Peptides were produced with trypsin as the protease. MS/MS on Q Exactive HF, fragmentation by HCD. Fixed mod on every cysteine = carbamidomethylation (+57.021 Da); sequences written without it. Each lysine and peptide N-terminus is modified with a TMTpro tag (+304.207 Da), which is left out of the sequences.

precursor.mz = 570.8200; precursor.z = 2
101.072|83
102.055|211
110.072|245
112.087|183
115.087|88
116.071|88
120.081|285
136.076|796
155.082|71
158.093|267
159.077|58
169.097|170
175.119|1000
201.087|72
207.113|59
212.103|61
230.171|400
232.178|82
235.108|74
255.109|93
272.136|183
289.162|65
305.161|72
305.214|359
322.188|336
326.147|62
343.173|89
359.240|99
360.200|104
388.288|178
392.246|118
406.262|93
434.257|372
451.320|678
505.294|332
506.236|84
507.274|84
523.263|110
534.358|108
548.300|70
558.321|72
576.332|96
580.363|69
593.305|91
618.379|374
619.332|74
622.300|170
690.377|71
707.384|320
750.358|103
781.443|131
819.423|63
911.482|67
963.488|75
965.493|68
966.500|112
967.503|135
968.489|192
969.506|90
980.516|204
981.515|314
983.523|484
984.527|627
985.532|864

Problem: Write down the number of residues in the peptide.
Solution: The peptide is 7 residues long.

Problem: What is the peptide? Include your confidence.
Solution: EAIYANR 0.99

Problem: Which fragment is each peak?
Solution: 175.12 = y1, 136.08 = imm Y, 618.38 = b3, 434.26 = b1, 305.21 = tag ion, 505.29 = b2, 707.38 = y6, 158.09 = y1-17, 102.06 = imm E, 272.14 = y2-17, 112.09 = imm R-17, 781.44 = b4, 523.26 = y4, 360.20 = y3, 406.26 = a1, 343.17 = y3-17, 506.24 = y4-17, 289.16 = y2

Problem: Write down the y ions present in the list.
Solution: y1, y2, y3, y4 and y6.

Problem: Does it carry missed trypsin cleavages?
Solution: Count: 0.

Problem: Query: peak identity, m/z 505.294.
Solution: The identity of the m/z 505.294 peak is b2: the first 2 residues (EA), charge 1+.